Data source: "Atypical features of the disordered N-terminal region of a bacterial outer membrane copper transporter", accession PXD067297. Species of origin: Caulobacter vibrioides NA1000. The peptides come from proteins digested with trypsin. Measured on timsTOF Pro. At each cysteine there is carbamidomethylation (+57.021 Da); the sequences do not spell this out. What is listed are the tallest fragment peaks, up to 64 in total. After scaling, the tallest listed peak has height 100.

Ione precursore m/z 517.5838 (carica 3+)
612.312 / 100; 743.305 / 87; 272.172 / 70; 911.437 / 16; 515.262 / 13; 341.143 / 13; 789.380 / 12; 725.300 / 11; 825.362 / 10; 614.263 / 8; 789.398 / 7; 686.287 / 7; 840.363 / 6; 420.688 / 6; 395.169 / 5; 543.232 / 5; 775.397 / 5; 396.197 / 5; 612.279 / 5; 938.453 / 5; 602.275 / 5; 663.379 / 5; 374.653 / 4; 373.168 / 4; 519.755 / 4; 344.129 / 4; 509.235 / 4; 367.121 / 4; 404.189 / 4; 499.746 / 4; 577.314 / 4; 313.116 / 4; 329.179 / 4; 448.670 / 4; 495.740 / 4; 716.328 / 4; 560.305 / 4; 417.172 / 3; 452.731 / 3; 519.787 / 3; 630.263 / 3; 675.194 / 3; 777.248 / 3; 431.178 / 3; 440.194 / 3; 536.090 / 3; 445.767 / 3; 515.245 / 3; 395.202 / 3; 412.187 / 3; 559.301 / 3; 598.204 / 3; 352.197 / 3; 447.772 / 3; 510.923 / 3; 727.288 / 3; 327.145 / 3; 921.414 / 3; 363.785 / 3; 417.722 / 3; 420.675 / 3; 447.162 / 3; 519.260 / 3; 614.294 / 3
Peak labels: 272.172 y2+ +PR | 515.262 y5+ +GAD | 612.312 y6+ +P | 395.169 b4+ | 686.287 b7+ +SFG | 743.305 b8+ +G | 840.363 b9+ +P | 420.688 b9++ | 452.731 y10-H2O++ | 725.300 b8-H2O+ | 921.414 b10-H2O+
Likeliest peptide: EAHGSFGGPVPGADPR
Posterior probability: 90%
PTMs: none
Molecular formula: C67H99N21O22
Theoretical neutral mass: 1549.7274 Da
Mass error: +1.4 ppm
Intensity explained: 57%
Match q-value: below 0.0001
Source protein: PF03932 family protein CutC (cutC, B8GZC1)
Species: Caulobacter vibrioides
Precursor neutral mass: 1549.730 Da